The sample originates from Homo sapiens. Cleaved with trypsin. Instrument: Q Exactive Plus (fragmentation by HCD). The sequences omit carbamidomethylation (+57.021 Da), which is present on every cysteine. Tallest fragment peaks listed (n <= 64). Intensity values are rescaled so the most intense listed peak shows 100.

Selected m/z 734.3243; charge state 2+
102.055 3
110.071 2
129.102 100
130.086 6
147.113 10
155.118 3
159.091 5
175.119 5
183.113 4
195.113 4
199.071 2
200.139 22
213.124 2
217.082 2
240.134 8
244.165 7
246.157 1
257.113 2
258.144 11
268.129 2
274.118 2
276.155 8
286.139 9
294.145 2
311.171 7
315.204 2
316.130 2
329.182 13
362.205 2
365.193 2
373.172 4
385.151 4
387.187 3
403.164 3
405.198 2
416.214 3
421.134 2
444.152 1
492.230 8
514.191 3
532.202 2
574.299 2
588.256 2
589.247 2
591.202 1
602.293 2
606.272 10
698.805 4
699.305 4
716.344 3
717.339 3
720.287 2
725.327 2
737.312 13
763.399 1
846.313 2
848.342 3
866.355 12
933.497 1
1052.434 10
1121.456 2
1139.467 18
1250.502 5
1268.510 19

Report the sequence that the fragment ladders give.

The precursor m/z of 734.3243 at charge 2+ translates to a neutral mass of 1466.634 Da.

y series read C-terminus first; origin at water plus a proton (19.018):
y1 147.113: +128.095 = K
y2 276.155: +129.042 = E
y3 405.198: +129.043 = E
y4 492.230: +87.032 = S
y5 606.272: +114.042 = N
y6 737.312: +131.040 = M
y7 866.355: +129.043 = E
y8 1052.434: +186.079 = W
y9 1139.467: +87.033 = S
y10 1268.510: +129.043 = E
From the last y ion up to MH+: 199.13 = possibly A + K (order not shown)

The b ladder begins at 1.007 (a proton) and is read from the N-terminus:
b2 200.139: +199.132 = possibly A + K (order not shown)
b3 329.182: +129.043 = E
b4 416.214: +87.032 = S
b5 602.293: +186.079 = W

What the steps support is {199.132}ESWEMNSEEK; they leave the rest open.

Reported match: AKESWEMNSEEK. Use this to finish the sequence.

Gap 199.132 -> AK (199.132)
The whole peptide comes to 1466.635 Da, against 1466.634 measured.

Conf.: near certain, 99%
Peak labels: 147.113 is y1, 276.155 is y2, 405.198 is y3, 492.230 is y4, 606.272 is y5, 737.312 is y6, 866.355 is y7, 1052.434 is y8, 1139.467 is y9, 1268.510 is y10, 698.805 is y11++, 200.139 is b2, 329.182 is b3, 416.214 is b4, 602.293 is b5, 129.102 is y1-H2O, 130.086 is y1-NH3, 258.144 is y2-H2O, 387.187 is y3-H2O, 588.256 is y5-H2O, 589.247 is y5-NH3, 720.287 is y6-NH3, 848.342 is y7-H2O, 1121.456 is y9-H2O, 1250.502 is y10-H2O, 183.113 is b2-NH3, 311.171 is b3-H2O, 574.299 is a5, 199.071 is int. ES-H2O, 217.082 is int. ES, 274.118 is int. SW, 316.130 is int. WE, 385.151 is int. ESW-H2O, 403.164 is int. ESW, 532.202 is int. ESWE, 102.055 is immonium E, 159.091 is immonium W, 699.305 is y11++ isotope